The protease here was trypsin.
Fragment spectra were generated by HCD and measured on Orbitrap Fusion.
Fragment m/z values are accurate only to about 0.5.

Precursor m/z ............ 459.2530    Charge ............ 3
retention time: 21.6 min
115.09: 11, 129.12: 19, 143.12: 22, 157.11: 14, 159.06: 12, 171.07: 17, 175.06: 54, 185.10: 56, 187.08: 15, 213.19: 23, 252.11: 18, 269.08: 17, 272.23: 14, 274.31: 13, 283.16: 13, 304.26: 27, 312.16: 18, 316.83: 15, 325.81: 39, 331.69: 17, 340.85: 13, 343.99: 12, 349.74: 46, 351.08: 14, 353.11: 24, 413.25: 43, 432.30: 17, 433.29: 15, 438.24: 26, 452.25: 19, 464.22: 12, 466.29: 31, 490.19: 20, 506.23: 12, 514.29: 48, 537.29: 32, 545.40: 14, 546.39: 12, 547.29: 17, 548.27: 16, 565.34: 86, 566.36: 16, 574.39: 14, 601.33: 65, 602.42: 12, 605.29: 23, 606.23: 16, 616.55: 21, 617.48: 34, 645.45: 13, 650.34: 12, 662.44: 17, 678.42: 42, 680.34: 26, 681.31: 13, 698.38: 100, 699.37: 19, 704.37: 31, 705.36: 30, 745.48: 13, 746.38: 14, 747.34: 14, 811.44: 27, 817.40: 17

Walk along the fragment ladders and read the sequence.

The precursor's neutral mass is 1374.737 Da, given m/z 459.2530 and charge 3+.

y ions read from the C-terminal end; the starting point is water plus a proton (19.018):
y1 175.06: +156.04 = R
y2 312.16: +137.10 = H
y3 413.25: +101.09 = T
y4 514.29: +101.04 = T
y5 601.33: +87.04 = S
y6 698.38: +97.05 = P
y7 811.44: +113.06 = L/I
What is left from the last y ion to MH+: 564.30 = a stretch that the mass alone does not identify

In the b series, reading runs from the N-terminus and begins at a proton (1.007):
b 466.29: +465.28 = a stretch that the mass alone does not identify
b 565.34: +99.05 = V
b 678.42: +113.08 = L/I

What the steps support is <465.28>VLPSTTHR; they leave the rest open. L stands for leucine or isoleucine, which have the same mass.

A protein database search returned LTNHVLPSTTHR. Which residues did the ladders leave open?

465.28 = LTNH (calculated 465.234)
Whole peptide: calculated 1374.737 Da, measured 1374.737.

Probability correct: 0.99
Peak annotations: y1 = 175.06, b5^2 = 283.16, y2 = 312.16, y6^2 = 349.74, y3 = 413.25, a4 = 438.24, b4 = 466.29, y4 = 514.29, b5-H2O = 547.29, b5 = 565.34, b5 13C = 566.36, y5 = 601.33, y5 13C = 602.42, b6 = 678.42, y6 = 698.38, y6 13C = 699.37, y7 = 811.44